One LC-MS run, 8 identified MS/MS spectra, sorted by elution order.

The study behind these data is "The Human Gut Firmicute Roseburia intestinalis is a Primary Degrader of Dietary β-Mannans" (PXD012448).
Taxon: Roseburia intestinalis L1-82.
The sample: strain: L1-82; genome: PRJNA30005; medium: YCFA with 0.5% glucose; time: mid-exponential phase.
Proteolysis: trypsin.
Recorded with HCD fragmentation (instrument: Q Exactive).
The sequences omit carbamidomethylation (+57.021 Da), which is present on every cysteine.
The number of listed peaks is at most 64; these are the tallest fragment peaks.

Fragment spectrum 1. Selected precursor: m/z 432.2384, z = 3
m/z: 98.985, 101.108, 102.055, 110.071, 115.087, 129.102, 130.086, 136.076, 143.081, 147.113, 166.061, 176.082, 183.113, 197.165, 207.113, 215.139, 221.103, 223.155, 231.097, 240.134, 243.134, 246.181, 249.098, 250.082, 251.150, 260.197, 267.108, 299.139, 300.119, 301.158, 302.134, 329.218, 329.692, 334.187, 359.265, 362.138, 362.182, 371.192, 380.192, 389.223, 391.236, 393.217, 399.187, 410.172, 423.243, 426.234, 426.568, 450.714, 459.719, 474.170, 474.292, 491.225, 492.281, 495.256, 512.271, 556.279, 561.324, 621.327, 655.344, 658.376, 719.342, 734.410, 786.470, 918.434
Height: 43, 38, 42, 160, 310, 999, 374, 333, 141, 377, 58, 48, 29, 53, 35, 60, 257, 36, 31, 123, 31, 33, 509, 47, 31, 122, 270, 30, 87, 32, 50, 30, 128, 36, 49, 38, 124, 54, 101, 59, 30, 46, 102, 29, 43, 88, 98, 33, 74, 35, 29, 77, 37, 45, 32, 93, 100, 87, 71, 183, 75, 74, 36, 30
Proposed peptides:
1. EHIEKPSDVLK (0.99)
Calculated monoisotopic mass: 1293.6929 Da | Explained intensity: 65% | Cleavages seen: 10 of 10 | Protein: 30S ribosomal protein S1 (rps1, C7GDH9) | Residues: 312-322 | Measured neutral mass: 1293.693 Da
Ions assigned:
* 101.108 = imm(K)
* 102.055 = a(1)+
* 110.071 = imm(H)
* 129.102 = y(1)-H2O+
* 130.086 = y(1)-NH3+
* 147.113 = y(1)+
* 215.139 = int. IE-CO
* 223.155 = int. HI-CO
* 243.134 = int. IE
* 249.098 = b(2)-H2O+
* 251.150 = int. HI
* 260.197 = y(2)+
* 267.108 = b(2)+
* 300.119 = int. PSD
* 302.134 = int. SDV
* 329.692 = y(6)++
* 359.265 = y(3)+
* 362.182 = b(3)-H2O+
* 380.192 = b(3)+
* 389.223 = y(10)+++
* 399.187 = int. PSDV
* 426.234 = precursor-H2O+++
* 426.568 = precursor-H2O+++ M+1
* 459.719 = b(8)-H2O++
* 474.292 = y(4)+
* 491.225 = b(4)-H2O+
* 512.271 = int. PSDVL
* 561.324 = y(5)+
* 658.376 = y(6)+
* 786.470 = y(7)+
* 918.434 = b(8)-H2O+

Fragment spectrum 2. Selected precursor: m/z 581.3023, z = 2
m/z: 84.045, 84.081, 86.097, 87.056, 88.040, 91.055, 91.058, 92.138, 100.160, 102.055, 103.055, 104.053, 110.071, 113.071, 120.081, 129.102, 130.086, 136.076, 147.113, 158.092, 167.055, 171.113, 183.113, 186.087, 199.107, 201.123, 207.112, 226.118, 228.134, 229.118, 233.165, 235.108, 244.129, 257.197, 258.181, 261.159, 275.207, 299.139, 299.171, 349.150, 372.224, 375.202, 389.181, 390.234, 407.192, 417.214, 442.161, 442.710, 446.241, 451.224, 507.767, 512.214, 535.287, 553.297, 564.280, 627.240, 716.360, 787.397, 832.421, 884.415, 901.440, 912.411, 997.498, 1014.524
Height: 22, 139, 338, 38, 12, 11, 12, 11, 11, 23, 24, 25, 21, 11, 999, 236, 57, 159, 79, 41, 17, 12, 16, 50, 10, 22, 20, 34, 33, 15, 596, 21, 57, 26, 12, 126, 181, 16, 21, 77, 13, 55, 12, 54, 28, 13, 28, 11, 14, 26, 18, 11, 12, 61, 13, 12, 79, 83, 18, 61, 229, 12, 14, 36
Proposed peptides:
1. FLNAYYDKK (0.99)
Calculated monoisotopic mass: 1160.5866 Da | Explained intensity: 91% | Cleavages seen: 8 of 8 | Protein: Pyruvate, phosphate dikinase (ppdK, A0AAQ2UFV3) | Residues: 789-797 | Measured neutral mass: 1160.590 Da
Ions assigned:
* 84.081 = imm(K-NH3)
* 86.097 = imm(L/I)
* 87.056 = imm(N)
* 88.040 = imm(D)
* 120.081 = imm(F)
* 129.102 = y(1)-H2O+
* 130.086 = y(1)-NH3+
* 136.076 = imm(Y)
* 147.113 = y(1)+
* 158.092 = int. NA-CO
* 186.087 = int. NA
* 207.112 = int. AY-CO
* 228.134 = int. LN
* 233.165 = a(2)+
* 235.108 = int. AY
* 244.129 = int. DK
* 257.197 = y(2)-H2O+
* 258.181 = y(2)-NH3+
* 261.159 = b(2)+
* 275.207 = y(2)+
* 299.171 = int. LNA
* 349.150 = int. NAY
* 372.224 = y(3)-H2O+
* 375.202 = b(3)+
* 390.234 = y(3)+
* 407.192 = int. YDK
* 442.161 = int. YYD
* 442.710 = y(7)-NH3++
* 446.241 = b(4)+
* 451.224 = y(7)++
* 507.767 = y(8)++
* 512.214 = int. NAYY
* 535.287 = y(4)-H2O+
* 553.297 = y(4)+
* 716.360 = y(5)+
* 787.397 = y(6)+
* 884.415 = y(7)-NH3+
* 901.440 = y(7)+
* 997.498 = y(8)-NH3+
* 1014.524 = y(8)+

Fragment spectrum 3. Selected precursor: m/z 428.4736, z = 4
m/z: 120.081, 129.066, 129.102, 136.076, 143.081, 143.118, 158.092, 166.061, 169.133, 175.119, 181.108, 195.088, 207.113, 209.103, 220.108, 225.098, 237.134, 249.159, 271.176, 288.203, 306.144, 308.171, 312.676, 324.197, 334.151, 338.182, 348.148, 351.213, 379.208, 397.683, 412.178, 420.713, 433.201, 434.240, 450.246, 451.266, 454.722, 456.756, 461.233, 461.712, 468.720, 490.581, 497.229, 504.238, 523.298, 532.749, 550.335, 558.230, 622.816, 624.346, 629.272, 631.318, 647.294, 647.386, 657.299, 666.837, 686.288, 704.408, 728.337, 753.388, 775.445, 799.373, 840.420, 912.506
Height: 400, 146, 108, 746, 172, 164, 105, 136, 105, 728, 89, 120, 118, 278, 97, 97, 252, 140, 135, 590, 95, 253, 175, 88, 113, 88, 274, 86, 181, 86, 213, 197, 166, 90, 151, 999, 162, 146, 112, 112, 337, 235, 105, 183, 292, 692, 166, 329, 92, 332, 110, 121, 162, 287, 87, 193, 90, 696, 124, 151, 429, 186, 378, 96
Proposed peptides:
1. AAVHAAYDHAGPVYLR (0.99)
Calculated monoisotopic mass: 1709.8638 Da | Explained intensity: 61% | Cleavages seen: 12 of 15 | Protein: 1-deoxy-D-xylulose-5-phosphate synthase (dxs_1, C7GFA2) | Residues: 149-164 | Measured neutral mass: 1709.865 Da
Ions assigned:
* 136.076 = imm(Y)
* 143.081 = b(2)+
* 158.092 = y(1)-NH3+
* 175.119 = y(1)+
* 181.108 = int. HA-CO
* 209.103 = int. HA
* 237.134 = int. VH
* 271.176 = y(2)-NH3+
* 288.203 = y(2)+
* 306.144 = int. AAY
* 308.171 = int. AVH
* 324.197 = y(5)++
* 351.213 = a(4)+
* 379.208 = b(4)+
* 434.240 = y(3)-NH3+
* 450.246 = b(5)+
* 451.266 = y(3)+
* 456.756 = y(8)++
* 468.720 = b(9)++
* 490.581 = y(13)+++
* 504.238 = b(10)++
* 532.749 = b(11)++
* 550.335 = y(4)+
* 631.318 = y(11)++
* 647.386 = y(5)+
* 666.837 = y(12)++
* 704.408 = y(6)+
* 775.445 = y(7)+
* 799.373 = b(8)+
* 912.506 = y(8)+
Probably co-isolated: GAFGHSFAVSETGKYR, 4+, precursor 429.21. Ions: b(2)+ 129.066, y(2)+ 338.182, y(4)+ 523.298, y(5)+ 624.346, y(6)+ 753.388, y(7)+ 840.420

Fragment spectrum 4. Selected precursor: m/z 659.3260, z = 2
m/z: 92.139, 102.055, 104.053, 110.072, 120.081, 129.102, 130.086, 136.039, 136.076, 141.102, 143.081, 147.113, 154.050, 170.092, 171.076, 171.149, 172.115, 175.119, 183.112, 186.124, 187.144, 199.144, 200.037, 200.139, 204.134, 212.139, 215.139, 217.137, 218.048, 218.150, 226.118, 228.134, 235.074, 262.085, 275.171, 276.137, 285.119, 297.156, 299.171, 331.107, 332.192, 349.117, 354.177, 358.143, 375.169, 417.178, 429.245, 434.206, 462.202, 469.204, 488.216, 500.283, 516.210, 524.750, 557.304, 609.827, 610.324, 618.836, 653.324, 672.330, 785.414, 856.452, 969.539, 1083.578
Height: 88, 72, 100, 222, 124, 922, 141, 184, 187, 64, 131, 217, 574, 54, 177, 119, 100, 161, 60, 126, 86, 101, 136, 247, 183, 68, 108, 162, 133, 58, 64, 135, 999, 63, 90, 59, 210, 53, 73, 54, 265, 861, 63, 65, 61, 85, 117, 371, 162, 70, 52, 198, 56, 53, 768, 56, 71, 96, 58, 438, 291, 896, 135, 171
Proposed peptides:
1. SM(ox)NIAIDGPAGAGK (0.99)
Calculated monoisotopic mass: 1316.6395 Da | Explained intensity: 69% | Cleavages seen: 11 of 13 | Protein: Cytidylate kinase (cmk, C7GDI1) | Residues: 2-15 | Measured neutral mass: 1316.637 Da
Ions assigned:
* 104.053 = imm(M)
* 129.102 = y(1)-H2O+
* 130.086 = y(1)-NH3+
* 147.113 = y(1)+
* 171.076 = b(2)-CH4SO+
* 186.124 = y(2)-H2O+
* 200.139 = int. NI-CO
* 204.134 = y(2)+
* 226.118 = int. GPA
* 228.134 = int. NI
* 235.074 = b(2)+
* 262.085 = int. M(ox)N
* 275.171 = y(3)+
* 285.119 = b(3)-CH4SO+
* 297.156 = int. PAGA
* 299.171 = int. NIA
* 331.107 = b(3)-H2O+
* 332.192 = y(4)+
* 349.117 = b(3)+
* 354.177 = int. PAGAG
* 375.169 = int. M(ox)NI
* 434.206 = a(4)+
* 462.202 = b(4)+
* 500.283 = y(6)+
* 516.210 = b(5)-NH3+
* 557.304 = y(7)+
* 672.330 = y(8)+
* 785.414 = y(9)+
* 856.452 = y(10)+
* 969.539 = y(11)+
* 1083.578 = y(12)+

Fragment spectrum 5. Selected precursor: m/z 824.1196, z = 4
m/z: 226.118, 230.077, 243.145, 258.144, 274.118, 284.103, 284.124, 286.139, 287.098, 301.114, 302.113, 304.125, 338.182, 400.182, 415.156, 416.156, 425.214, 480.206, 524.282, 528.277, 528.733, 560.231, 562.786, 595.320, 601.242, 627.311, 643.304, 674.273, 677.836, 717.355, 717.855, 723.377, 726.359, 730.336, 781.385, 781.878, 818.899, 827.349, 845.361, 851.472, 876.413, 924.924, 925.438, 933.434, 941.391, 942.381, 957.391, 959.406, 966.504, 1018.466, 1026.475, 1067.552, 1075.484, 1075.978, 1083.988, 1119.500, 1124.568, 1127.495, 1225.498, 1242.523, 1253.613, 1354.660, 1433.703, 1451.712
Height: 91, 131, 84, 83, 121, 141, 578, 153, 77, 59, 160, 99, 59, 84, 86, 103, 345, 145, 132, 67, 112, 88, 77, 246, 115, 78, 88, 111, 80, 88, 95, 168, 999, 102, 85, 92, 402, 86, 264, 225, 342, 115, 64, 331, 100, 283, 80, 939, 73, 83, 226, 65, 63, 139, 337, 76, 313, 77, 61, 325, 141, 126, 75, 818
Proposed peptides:
1. DGLNKDSDNPADWNDGQPTEGTDKQAVSYR (0.99)
Calculated monoisotopic mass: 3292.4505 Da | Explained intensity: 93% | Cleavages seen: 25 of 29 | Measured neutral mass: 3292.449 Da
Ions assigned:
* 226.118 = int. QP
* 230.077 = int. DN
* 243.145 = int. NK
* 258.144 = a(3)+
* 274.118 = int. DW-CO
* 284.124 = int. PAD
* 286.139 = b(3)+
* 287.098 = int. NDG
* 301.114 = int. DGQ
* 302.113 = int. DW
* 338.182 = y(2)+
* 400.182 = b(4)+
* 415.156 = int. NDGQ
* 416.156 = int. DWN
* 425.214 = y(3)+
* 480.206 = b(9)++
* 524.282 = y(4)+
* 528.277 = b(5)+
* 528.733 = b(10)++
* 562.786 = y(10)++
* 595.320 = y(5)+
* 601.242 = int. PTEGTD
* 627.311 = y(11)++
* 643.304 = b(6)+
* 677.836 = y(12)++
* 717.355 = y(13)-H2O++
* 717.855 = y(13)-H2O++ M+1
* 723.377 = y(6)+
* 726.359 = y(13)++
* 730.336 = b(7)+
* 781.385 = y(14)-H2O++
* 781.878 = y(14)-NH3++
* 818.899 = y(15)++
* 827.349 = b(8)-H2O+
* 845.361 = b(8)+
* 851.472 = y(7)+
* 876.413 = y(16)++
* 924.924 = y(17)-NH3++
* 933.434 = y(17)++
* 941.391 = b(9)-H2O+
* 942.381 = b(9)-NH3+
* 959.406 = b(9)+
* 966.504 = y(8)+
* 1026.475 = y(18)++
* 1067.552 = y(9)+
* 1083.988 = y(19)++
* 1119.500 = y(20)++
* 1124.568 = y(10)+
* 1127.495 = b(11)+
* 1225.498 = b(12)-NH3+
* 1242.523 = b(12)+
* 1253.613 = y(11)+
* 1354.660 = y(12)+
* 1433.703 = y(13)-H2O+
* 1451.712 = y(13)+

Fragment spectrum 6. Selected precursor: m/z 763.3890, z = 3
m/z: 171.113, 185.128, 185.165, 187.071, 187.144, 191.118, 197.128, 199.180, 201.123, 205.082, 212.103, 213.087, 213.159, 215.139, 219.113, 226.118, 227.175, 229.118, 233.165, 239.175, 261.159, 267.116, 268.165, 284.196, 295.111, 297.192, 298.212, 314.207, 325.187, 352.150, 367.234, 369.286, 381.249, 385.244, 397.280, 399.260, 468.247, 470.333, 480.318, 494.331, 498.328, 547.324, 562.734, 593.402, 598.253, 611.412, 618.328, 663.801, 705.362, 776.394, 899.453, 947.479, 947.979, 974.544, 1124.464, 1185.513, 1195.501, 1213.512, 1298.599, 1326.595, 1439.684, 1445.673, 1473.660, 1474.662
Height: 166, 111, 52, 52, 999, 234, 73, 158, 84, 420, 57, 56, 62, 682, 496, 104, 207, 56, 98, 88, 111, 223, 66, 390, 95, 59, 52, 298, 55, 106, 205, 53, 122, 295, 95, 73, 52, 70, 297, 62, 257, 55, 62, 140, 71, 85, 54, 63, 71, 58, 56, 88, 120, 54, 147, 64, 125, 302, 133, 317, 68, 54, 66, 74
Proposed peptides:
1. TIVALLPDSGDRYYSTALFAD (0.90)
Calculated monoisotopic mass: 2287.1372 Da | Explained intensity: 65% | Cleavages seen: 7 of 20 | Protein: cysteine synthase (cysK, C7GAZ8) | Residues: 290-310 | Measured neutral mass: 2287.145 Da
Ions assigned:
* 171.113 = int. VA
* 185.128 = int. AL
* 185.165 = int. IV-CO
* 187.071 = y(2)-H2O+
* 187.144 = a(2)+
* 191.118 = int. FA-CO
* 197.128 = b(2)-H2O+
* 199.180 = int. LL-CO
* 205.082 = y(2)+
* 213.087 = int. PD
* 213.159 = int. IV
* 215.139 = b(2)+
* 219.113 = int. FA
* 227.175 = int. LL
* 233.165 = int. LF-CO
* 261.159 = int. LF
* 284.196 = int. IVA
* 298.212 = int. ALL
* 314.207 = b(3)+
* 352.150 = y(3)+
* 367.234 = b(4)-H2O+
* 385.244 = b(4)+
* 397.280 = int. IVAL
* 470.333 = a(5)+
* 480.318 = b(5)-H2O+
* 498.328 = b(5)+
* 593.402 = b(6)-H2O+
* 611.412 = b(6)+

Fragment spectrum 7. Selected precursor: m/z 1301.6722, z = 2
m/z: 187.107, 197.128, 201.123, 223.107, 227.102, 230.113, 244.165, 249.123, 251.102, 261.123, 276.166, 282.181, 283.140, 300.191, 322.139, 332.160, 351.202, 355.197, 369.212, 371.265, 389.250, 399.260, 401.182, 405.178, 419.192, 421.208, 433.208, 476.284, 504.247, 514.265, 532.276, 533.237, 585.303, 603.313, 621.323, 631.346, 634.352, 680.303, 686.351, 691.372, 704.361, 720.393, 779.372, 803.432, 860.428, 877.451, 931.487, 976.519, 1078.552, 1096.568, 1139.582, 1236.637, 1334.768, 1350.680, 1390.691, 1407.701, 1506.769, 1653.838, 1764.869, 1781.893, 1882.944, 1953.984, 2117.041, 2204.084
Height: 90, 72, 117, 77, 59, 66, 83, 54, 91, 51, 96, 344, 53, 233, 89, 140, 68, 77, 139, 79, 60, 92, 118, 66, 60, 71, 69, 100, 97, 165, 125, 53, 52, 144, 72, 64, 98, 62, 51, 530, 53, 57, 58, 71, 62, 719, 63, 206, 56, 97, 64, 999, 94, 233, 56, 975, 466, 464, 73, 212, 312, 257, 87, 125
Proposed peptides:
1. VSLVSYATQFVGNPYVWGGTSLTR (0.99)
Calculated monoisotopic mass: 2601.3227 Da | Explained intensity: 79% | Cleavages seen: 20 of 23 | Measured neutral mass: 2601.330 Da
Ions assigned:
* 187.107 = b(2)+
* 201.123 = int. SL
* 223.107 = int. SY-CO
* 230.113 = int. TQ
* 251.102 = int. SY
* 261.123 = int. PY
* 276.166 = y(2)+
* 282.181 = b(3)-H2O+
* 300.191 = b(3)+
* 322.139 = int. SYA
* 371.265 = a(4)+
* 389.250 = y(3)+
* 399.260 = b(4)+
* 421.208 = int. VSYA
* 476.284 = y(4)+
* 631.346 = b(6)-H2O+
* 634.352 = y(6)+
* 691.372 = y(7)+
* 720.393 = b(7)+
* 803.432 = b(8)-H2O+
* 860.428 = y(8)-NH3+
* 877.451 = y(8)+
* 931.487 = b(9)-H2O+
* 976.519 = y(9)+
* 1078.552 = b(10)-H2O+
* 1096.568 = b(10)+
* 1139.582 = y(10)+
* 1236.637 = y(11)+
* 1350.680 = y(12)+
* 1407.701 = y(13)+
* 1506.769 = y(14)+
* 1653.838 = y(15)+
* 1764.869 = y(16)-NH3+
* 1781.893 = y(16)+
* 1882.944 = y(17)+
* 1953.984 = y(18)+
* 2117.041 = y(19)+
* 2204.084 = y(20)+

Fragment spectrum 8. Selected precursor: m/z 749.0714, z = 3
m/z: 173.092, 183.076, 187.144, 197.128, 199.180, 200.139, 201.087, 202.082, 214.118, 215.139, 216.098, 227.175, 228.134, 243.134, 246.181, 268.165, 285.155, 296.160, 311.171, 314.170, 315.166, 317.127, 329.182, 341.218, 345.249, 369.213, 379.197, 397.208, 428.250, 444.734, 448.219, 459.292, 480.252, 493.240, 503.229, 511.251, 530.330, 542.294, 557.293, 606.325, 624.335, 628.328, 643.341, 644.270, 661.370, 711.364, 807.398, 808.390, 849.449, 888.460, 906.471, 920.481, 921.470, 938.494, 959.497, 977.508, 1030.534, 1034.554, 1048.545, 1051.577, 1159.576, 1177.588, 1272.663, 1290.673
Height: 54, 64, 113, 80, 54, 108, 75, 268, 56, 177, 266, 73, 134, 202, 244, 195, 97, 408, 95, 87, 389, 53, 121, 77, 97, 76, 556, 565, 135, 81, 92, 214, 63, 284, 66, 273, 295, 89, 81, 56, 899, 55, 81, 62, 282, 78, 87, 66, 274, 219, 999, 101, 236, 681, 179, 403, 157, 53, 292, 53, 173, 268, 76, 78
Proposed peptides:
1. QALTNLSNLLEAAGTSMANVVK (0.99)
Calculated monoisotopic mass: 2244.1784 Da | Explained intensity: 82% | Cleavages seen: 11 of 21 | Protein: Putative endoribonuclease L-PSP (RIL182_00607, C7G5B3) | Residues: 52-73 | Measured neutral mass: 2244.192 Da
Ions assigned:
* 173.092 = int. EA-CO
* 183.076 = b(2)-NH3+
* 187.144 = int. LT-CO
* 197.128 = int. LT-H2O
* 199.180 = int. LL-CO
* 200.139 = int. NL-CO
* 201.087 = int. EA
* 202.082 = int. SN
* 214.118 = int. NV
* 215.139 = int. LT
* 216.098 = int. TN
* 227.175 = int. LL
* 228.134 = int. NL
* 243.134 = int. LE
* 246.181 = y(2)+
* 285.155 = int. ANV
* 296.160 = b(3)-NH3+
* 311.171 = int. LTN-H2O
* 314.170 = int. LEA
* 315.166 = int. NLS
* 317.127 = int. MAN
* 329.182 = int. LTN
* 341.218 = int. NLL
* 345.249 = y(3)+
* 397.208 = b(4)-NH3+
* 428.250 = int. LSNL
* 444.734 = y(9)-H2O++
* 459.292 = y(4)+
* 480.252 = y(10)-H2O++
* 511.251 = b(5)-NH3+
* 530.330 = y(5)+
* 624.335 = b(6)-NH3+
* 661.370 = y(6)+
* 711.364 = b(7)-NH3+
* 849.449 = y(8)+
* 888.460 = y(9)-H2O+
* 906.471 = y(9)+
* 938.494 = b(9)-NH3+
* 959.497 = y(10)-H2O+
* 977.508 = y(10)+
* 1030.534 = y(11)-H2O+
* 1048.545 = y(11)+
* 1051.577 = b(10)-NH3+
* 1159.576 = y(12)-H2O+
* 1177.588 = y(12)+
* 1272.663 = y(13)-H2O+
* 1290.673 = y(13)+